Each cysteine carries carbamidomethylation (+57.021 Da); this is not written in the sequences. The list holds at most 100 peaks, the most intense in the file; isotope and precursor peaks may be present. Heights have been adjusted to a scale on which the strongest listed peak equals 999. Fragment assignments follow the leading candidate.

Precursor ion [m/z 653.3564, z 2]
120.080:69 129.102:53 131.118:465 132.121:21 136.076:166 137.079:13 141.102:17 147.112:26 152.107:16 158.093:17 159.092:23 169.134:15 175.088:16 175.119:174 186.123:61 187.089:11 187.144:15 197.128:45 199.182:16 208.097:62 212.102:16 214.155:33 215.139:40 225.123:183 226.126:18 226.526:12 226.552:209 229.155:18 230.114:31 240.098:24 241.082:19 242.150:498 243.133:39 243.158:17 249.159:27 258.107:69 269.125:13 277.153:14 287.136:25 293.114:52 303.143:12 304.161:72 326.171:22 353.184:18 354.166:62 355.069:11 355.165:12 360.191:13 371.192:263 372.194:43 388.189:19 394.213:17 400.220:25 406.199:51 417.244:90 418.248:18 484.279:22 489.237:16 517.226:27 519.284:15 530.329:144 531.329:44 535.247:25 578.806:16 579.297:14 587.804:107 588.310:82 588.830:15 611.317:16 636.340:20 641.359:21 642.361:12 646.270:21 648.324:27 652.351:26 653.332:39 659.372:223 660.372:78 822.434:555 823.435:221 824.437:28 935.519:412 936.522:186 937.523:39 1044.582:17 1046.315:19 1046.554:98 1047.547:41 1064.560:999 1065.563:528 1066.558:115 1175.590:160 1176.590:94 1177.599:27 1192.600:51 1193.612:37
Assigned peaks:
y1	175.119
y2	304.161
y3	417.244
y4	530.329
y5	659.372
y6	822.434
y7	935.519
y8	1064.560
b2	242.150
b3	371.192
b4	484.279
y1-NH3	158.093
y2-NH3	287.136
y3-NH3	400.220
y5-H2O	641.359
y8-H2O	1046.554
y9-NH3	1175.590
y9-H2O^2+	587.804
b2-NH3	225.123
b3-H2O	353.184
b3-NH3	354.166
a2	214.155
internal-EL-CO	215.139
internal-QE-CO	230.114
internal-QE-H2O	240.098
internal-EL	243.133
internal-LY-CO	249.159
internal-QE	258.107
internal-LY	277.153
internal-YE	293.114
internal-ELY	406.199
internal-LYEL	519.284
immonium Y	136.076
immonium Y M+1	137.079
b2-NH3 M+1	226.126
b3-NH3 M+1	355.165
b3 M+1	372.194
y3 M+1	418.248
y4 M+1	531.329
y9-H2O^2+ M+1	588.310
y5-H2O M+1	642.361
y5 M+1	660.372
y6 M+1	823.435
y6 M+2	824.437
y7 M+1	936.522
y7 M+2	937.523
y8 M+1	1065.563
y8 M+2	1066.558
y9-NH3 M+1	1176.590
y9-NH3 M+2	1177.599
Proposed peptide: LQELYELIER
Estimated confidence: very strong
Chemical formula: C59H96N14O19; Precursor error: +0.5 ppm; Share of listed intensity explained: 78%; Bond coverage: 8 of 9; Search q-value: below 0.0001; Source protein: Dipeptidyl aminopeptidase/acylaminoacyl peptidase (Ferpe_1527, H9UDK2); Measured neutral mass: 1304.698 Da

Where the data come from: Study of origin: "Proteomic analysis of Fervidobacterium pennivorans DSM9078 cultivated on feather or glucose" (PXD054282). Biological source: Fervidobacterium pennivorans DSM 9078. Sample conditions: strain: DSM 9078; genome: CP003260. The proteins had been digested by trypsin. The spectra were recorded on Orbitrap Exploris 480.